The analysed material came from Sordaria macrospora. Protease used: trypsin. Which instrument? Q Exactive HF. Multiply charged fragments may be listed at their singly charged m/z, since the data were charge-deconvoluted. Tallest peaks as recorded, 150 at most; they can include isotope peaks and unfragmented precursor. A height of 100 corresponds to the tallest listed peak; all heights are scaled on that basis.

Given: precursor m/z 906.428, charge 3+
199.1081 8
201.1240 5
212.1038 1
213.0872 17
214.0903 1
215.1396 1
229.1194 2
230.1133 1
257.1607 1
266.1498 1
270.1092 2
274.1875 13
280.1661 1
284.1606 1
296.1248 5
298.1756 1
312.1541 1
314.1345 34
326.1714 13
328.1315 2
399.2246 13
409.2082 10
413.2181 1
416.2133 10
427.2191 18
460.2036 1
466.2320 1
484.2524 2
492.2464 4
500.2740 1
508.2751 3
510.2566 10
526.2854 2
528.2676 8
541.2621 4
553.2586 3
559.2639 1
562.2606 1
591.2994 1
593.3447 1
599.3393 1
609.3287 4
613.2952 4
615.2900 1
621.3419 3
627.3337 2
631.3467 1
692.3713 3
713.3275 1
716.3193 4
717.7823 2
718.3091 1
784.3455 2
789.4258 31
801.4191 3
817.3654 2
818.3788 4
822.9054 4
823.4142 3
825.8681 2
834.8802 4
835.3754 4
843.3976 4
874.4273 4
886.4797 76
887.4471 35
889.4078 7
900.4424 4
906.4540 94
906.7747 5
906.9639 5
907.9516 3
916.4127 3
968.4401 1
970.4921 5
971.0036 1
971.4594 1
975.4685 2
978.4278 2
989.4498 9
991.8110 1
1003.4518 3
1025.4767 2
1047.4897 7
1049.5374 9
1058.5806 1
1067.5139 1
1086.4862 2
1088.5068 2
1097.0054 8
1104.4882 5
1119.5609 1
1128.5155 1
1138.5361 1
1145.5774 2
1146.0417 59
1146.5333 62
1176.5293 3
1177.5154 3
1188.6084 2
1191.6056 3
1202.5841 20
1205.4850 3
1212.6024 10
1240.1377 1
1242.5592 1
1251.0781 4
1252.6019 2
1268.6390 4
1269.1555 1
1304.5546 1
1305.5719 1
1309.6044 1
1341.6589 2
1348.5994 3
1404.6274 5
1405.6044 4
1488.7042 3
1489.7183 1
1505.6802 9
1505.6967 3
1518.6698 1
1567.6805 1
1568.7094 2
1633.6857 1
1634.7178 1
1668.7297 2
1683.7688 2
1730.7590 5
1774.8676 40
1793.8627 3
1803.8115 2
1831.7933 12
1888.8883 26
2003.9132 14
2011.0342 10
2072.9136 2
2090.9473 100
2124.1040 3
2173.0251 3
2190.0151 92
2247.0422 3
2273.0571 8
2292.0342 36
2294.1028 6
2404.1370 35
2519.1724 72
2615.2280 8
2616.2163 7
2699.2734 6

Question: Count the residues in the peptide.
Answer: It contains 23 residues.

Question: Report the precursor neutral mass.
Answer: Applying (m/z − 1.00728) × 3 yields 2716.262 Da.

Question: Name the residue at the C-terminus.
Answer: Arginine, i.e. R.

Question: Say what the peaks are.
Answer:
274.1875,y2 +VR
621.3419,y5 +FAE
692.3713,y6 +A
789.4258,y7 +P
886.4797,y8 +P
1049.5374,y9 +Y
1212.6024,y10 +Y
1341.6589,y11 +E
1488.7042,y12 +F
822.9054,y13 2+ +R
887.4471,y14 2+ +E
1888.8883,y15 +D
2003.9132,y16 +D
2090.9473,y17 +S
2190.0151,y18 +V
1146.0417,y19 2+ +T
2404.1370,y20 +L
1202.5841,y20 2+
2519.1724,y21 +D
199.1081,b2 +TP
314.1345,b3 +D
427.2191,b4 +L
528.2676,b5 +T
627.3337,b6 +V
615.2900,b11 2+
1505.6802,b13 +FE
1668.7297,b14 +Y
834.8802,b14 2+
1831.7933,b15 +Y
916.4127,b15 2+
257.1607,y2-NH3
229.1194,y4-NH3 2+
2072.9136,y17-H2O
2273.0571,y19-H2O
1251.0781,y21-H2O 2+
296.1248,b3-H2O
409.2082,b4-H2O
510.2566,b5-H2O
609.3287,b6-H2O
825.8681,b14-H2O 2+
399.2246,a4
500.2740,a5
599.3393,a6
1803.8115,a15
201.1240,TV internal
213.0872,PD internal
215.1396,LT internal
266.1498,PPA internal
326.1714,PDL internal
413.2181,PPAF internal
484.2524,PPAFA internal
526.2854,PDLTV internal
562.2606,ERFE internal
613.2952,PPAFAE internal
214.0903,PD internal isotope
823.4142,y13 2+ isotope
835.3754,b14 2+ isotope
1146.5333,y19 2+ isotope
1489.7183,y12 isotope

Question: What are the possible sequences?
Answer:
  TPDLTVSDDERFEYYPPAFAEVR, 99%